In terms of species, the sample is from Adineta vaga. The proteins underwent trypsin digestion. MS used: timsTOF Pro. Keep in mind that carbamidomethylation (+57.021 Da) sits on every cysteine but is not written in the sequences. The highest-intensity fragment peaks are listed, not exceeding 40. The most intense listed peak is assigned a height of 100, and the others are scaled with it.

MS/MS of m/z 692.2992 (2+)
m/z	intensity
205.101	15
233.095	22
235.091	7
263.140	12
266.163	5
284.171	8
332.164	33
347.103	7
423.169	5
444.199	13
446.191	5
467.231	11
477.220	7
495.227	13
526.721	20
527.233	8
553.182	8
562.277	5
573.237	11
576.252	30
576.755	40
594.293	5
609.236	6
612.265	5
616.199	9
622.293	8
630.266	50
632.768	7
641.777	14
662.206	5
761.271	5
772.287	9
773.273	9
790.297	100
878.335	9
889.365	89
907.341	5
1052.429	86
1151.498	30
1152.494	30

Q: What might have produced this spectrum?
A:
1) TMVYVCGECHK - 0.99

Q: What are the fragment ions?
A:
mz,ion
790.297,y6
889.365,y7
1052.429,y8
630.266,y5
576.755,y9++ M+1
332.164,b3
1152.494,y9 M+1
576.252,y9++
1151.498,y9
233.095,b2
526.721,y8++
205.101,a2
641.777,y10++
444.199,y3
495.227,b4
263.140,int VY
467.231,a4
772.287,y6-H2O
773.273,y6-NH3
284.171,y2
477.220,b4-H2O
632.768,y10-H2O++
347.103,int CGE
594.293,b5
266.163,y2-H2O
423.169,int YVC

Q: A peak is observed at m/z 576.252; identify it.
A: The peak at m/z 576.252 is y9++: the last 9 residues (VYVCGECHK), charge 2+.

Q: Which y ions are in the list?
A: y2, y3, y5, y6, y7, y8, y9 and y10.

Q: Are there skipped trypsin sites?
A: Missed sites: 0.

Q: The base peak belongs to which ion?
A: m/z 790.297, ion y6, the last 6 residues (CGECHK), charge 1+.